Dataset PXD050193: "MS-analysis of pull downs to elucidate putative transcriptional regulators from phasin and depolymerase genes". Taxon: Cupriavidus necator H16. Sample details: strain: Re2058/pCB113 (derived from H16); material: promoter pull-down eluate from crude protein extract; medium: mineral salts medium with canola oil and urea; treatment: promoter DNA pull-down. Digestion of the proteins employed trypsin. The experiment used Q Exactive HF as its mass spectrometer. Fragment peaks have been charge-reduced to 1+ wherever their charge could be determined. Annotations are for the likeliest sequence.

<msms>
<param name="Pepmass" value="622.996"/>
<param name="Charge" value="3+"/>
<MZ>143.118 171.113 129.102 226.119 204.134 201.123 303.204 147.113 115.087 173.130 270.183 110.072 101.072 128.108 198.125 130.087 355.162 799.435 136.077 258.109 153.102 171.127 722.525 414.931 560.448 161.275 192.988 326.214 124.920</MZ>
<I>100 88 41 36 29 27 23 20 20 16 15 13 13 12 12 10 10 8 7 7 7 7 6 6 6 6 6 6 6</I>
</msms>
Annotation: 147.11 is y1, 204.13 is y2, 303.20 is y3, 171.11 is b2, 270.18 is b3, 129.10 is y1-H2O, 130.09 is y1-NH3, 153.10 is b2-H2O, 143.12 is a2, 173.13 is int VT-CO, 198.13 is int PQ-CO, 201.12 is int VT, 226.12 is int PQ, 258.11 is int QE, 355.16 is int PQE, 101.07 is imm. Q, 110.07 is imm. H, 136.08 is imm. Y
Rank 1: AVVTPQEQQSPHYVVGK
Match probability: 90%
Modified residues: none
Monoisotopic mass: 1865.9636 Da
Bonds covered: 5 of 16
From protein: tRNA uridine(34) hydroxylase (trhO, Q0KD76)
Location: 252-268
Precursor neutral mass: 1865.966 Da
Residues whose order the peaks leave open: A1-V2, T4-V14